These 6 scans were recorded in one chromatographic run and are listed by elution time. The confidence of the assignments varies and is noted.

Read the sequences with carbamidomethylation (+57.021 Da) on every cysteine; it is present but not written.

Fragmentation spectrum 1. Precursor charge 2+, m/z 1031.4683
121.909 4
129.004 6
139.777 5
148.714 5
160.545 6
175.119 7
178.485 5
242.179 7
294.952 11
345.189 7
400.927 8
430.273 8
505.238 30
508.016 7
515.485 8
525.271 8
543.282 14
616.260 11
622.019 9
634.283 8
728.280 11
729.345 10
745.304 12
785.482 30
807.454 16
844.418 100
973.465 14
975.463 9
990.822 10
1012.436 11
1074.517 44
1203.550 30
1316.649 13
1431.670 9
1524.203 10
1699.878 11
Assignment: IEDSGENLETEPLESQDR as its M+1 isotope (0.85); or another sequence or form (0.15)
Bonds covered: 8 of 17
Precursor neutral mass: 2060.922 Da (M+1 peak)
Ions assigned: y7 (844.418) | y9 (1074.517) | y4 (505.238) | y10 (1203.550) | y8 (973.465) | y11 (1316.649) | b7 (745.304) | b7-NH3 (728.280) | y6-H2O (729.345) | y5 (634.283) | y1 (175.119)

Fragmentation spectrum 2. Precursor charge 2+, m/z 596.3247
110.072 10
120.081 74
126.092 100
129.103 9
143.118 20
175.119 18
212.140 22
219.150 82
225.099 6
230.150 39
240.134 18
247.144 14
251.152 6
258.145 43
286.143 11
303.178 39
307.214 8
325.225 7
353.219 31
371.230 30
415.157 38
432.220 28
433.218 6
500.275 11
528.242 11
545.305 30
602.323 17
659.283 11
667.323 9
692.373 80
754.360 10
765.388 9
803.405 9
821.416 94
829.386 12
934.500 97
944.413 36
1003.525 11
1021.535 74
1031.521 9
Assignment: [Acetyl]-KSIEFLEQR (0.99)
Error: +4.5 ppm
Bonds covered: 8 of 8
Precursor neutral mass: 1190.635 Da
Ions assigned: y7 (934.500) | y6 (821.416) | y5 (692.373) | imm F (120.081) | y8 (1021.535) | b2 (258.145) | y2 (303.178) | a2 (230.150) | b3-H2O (353.219) | y4 (545.305) | b3 (371.230) | y3 (432.220) | a1 (143.118) | y1 (175.119) | b2-H2O (240.134) | y8-H2O (1003.525) | b4 (500.275) | y6-H2O (803.405)

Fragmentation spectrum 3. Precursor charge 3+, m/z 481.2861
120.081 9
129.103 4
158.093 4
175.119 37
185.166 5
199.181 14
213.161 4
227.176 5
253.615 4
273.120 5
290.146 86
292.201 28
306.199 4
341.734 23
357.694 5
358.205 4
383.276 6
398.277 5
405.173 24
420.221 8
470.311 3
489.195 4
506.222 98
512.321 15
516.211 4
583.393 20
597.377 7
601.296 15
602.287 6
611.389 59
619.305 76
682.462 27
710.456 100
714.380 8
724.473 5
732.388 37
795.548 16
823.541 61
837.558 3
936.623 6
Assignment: LLREVVLLTDDR (0.99)
Error: +4.5 ppm
Bonds covered: 10 of 11
Precursor neutral mass: 1440.836 Da
Ions assigned: b6 (710.456) | y4 (506.222) | y2 (290.146) | y5 (619.305) | b7 (823.541) | b5 (611.389) | y6 (732.388) | y1 (175.119) | a6 (682.462) | y3 (405.173) | a5 (583.393) | a7 (795.548) | b4 (512.321) | y5-H2O (601.296) | a2 (199.181) | y6-H2O (714.380) | b3 (383.276) | b8 (936.623) | b2 (227.176) | y6-H2O^2+ (357.694) | VL-CO internal (185.166) | y2-NH3 (273.120) | y1-NH3 (158.093) | y4-NH3 (489.195) | y4^2+ (253.615) | VL internal (213.161) | b5^2+ (306.199)

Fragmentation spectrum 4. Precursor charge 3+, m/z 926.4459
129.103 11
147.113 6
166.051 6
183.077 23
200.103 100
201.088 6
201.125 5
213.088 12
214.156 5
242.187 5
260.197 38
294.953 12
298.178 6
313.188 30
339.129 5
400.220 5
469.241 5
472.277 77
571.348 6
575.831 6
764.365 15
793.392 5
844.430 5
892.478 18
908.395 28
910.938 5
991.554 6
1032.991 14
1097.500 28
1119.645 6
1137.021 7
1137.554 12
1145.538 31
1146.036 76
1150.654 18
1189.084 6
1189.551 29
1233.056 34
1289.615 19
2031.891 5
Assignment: AQLSSPEDQ[Deamidated]DDQDDIKVSSFVPDLK (0.60); or AQLSSPEDQDDQ[Deamidated]DDIKVSSFVPDLK (0.30)
The peaks do not settle the modification site.
Precursor neutral mass: 2776.316 Da
Ions assigned (first sequence): b2 (200.103) | y4 (472.277) | y20^2+ (1146.036) | y2 (260.197) | y22^2+ (1233.056) | b3 (313.188) | y21^2+ (1189.551) | y19^2+ (1097.500) | b2-NH3 (183.077) | y23^2+ (1289.615) | y8 (892.478) | y18^2+ (1032.991) | PD internal (213.088) | y1-H2O (129.103) | y20-H2O^2+ (1137.021) | y1 (147.113) | y5 (571.348) | y9 (991.554) | y10 (1119.645) | y2-H2O (242.187) | b4 (400.220) | b5-H2O (469.241) | y15-H2O^2+ (844.430) | LS internal (201.125)

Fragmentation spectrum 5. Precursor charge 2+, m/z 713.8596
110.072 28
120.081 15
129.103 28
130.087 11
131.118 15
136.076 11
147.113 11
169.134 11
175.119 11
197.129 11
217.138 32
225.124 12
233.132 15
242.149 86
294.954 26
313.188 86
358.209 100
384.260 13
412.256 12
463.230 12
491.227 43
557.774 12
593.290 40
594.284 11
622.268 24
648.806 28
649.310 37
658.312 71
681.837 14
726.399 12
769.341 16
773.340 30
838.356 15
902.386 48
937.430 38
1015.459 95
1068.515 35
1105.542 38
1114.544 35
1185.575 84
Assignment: IQAVLEDHSQMR (0.99)
Error: +0.8 ppm
Bonds covered: 7 of 11
Precursor neutral mass: 1425.705 Da
Ions assigned: y8 (1015.459) | b2 (242.149) | b3 (313.188) | y10 (1185.575) | y5 (658.312) | y7 (902.386) | y10^2+ (593.290) | y11-NH3^2+ isotope (649.310) | y9 (1114.544) | y6 (773.340) | y11-NH3^2+ (648.806) | imm H (110.072) | a4 (384.260) | b4 (412.256) | b2-NH3 (225.124) | y9^2+ (557.774) | y1 (175.119)

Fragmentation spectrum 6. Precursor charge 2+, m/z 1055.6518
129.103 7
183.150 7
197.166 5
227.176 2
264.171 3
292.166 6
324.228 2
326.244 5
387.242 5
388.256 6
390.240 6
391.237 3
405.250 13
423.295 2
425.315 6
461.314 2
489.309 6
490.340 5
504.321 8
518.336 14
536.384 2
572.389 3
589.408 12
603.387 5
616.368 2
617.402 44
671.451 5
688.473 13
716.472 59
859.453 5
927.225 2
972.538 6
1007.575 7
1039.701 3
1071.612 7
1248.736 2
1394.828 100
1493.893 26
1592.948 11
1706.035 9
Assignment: KYILVVPLIVINELDGLAK (0.99)
Error: +3.7 ppm
Bonds covered: 10 of 18
Precursor neutral mass: 2109.289 Da
Ions assigned: y13 (1394.828) | b6 (716.472) | b5 (617.402) | y14 (1493.893) | b4 (518.336) | b3 (405.250) | a6 (688.473) | a5 (589.408) | y16 (1706.035) | y10 (1071.612) | y1-H2O (129.103) | y4 (388.256) | b2 (292.166) | YIL internal (390.240) | YILV internal (489.309) | ILVV internal (425.315) | y9 (972.538) | y8 (859.453) | b3-H2O (387.242) | a4 (490.340) | ILV internal (326.244) | b9 (1039.701) | a2 (264.171) | VPLI internal (423.295) | IL internal (227.176) | PLIVI internal (536.384) | PLI internal (324.228) | y6 (616.368)

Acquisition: Source species: Homo sapiens. Enzymatic digestion was performed using trypsin. Fragmentation | HCD.